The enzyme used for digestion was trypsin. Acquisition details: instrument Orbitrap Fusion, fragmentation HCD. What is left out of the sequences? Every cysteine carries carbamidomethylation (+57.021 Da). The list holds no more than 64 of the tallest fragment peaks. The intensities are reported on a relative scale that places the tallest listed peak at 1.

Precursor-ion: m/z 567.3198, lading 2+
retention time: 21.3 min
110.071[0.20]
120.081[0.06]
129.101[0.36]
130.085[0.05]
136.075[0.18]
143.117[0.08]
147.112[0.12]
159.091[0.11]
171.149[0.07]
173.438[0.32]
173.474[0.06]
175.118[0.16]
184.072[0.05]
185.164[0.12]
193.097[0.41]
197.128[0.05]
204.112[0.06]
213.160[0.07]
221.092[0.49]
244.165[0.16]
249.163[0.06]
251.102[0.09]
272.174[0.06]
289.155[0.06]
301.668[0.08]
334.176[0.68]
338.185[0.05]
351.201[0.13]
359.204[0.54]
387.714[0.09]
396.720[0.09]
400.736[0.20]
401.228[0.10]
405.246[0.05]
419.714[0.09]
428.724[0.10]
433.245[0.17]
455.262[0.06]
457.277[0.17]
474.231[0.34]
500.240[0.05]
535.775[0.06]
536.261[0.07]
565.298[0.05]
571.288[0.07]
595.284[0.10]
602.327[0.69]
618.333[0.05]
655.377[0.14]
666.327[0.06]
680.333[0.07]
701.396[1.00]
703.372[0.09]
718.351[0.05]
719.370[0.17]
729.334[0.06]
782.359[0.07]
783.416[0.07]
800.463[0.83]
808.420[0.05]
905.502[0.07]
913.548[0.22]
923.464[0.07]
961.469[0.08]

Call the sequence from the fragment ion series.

Precursor m/z = 567.3198, charge = 2+, neutral mass = 1132.625 Da.

With water plus a proton (19.018) as the starting point, the y ladder from the C-terminus reads:
y1 175.118: +156.100 = R
y2 272.174: +97.056 = P
y3 359.204: +87.030 = S
y4 474.231: +115.027 = D
y5 602.327: +128.096 = K
y6 701.396: +99.069 = V
y7 800.463: +99.067 = V
y8 913.548: +113.085 = L/I
Delta mass, final y ion to intact peptide (MH+): 220.08 = a gap consistent with G + Y

Here is the b series, read from the N-terminus and starting from a proton (1.007):
b2 221.092: +220.085 = a gap consistent with G + Y
b3 334.176: +113.084 = L/I
b4 433.245: +99.069 = V

Sequence with mass gaps: (220.085 Da)LVVKDSPR. I and L are not distinguished.

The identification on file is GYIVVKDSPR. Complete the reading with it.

220.085 Da is GY, whose residues add up to 220.085.
Total: 1132.624 Da calculated, 1132.625 Da from the precursor.

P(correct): 0.99
Peak annotations:
* 175.118 = y1
* 272.174 = y2
* 359.204 = y3
* 474.231 = y4
* 602.327 = y5
* 301.668 = y5++
* 701.396 = y6
* 351.201 = y6++
* 800.463 = y7
* 400.736 = y7++
* 913.548 = y8
* 457.277 = y8++
* 221.092 = b2
* 334.176 = b3
* 433.245 = b4
* 193.097 = a2
* 185.164 = internal IV-CO
* 213.160 = internal IV
* 136.075 = imm. Y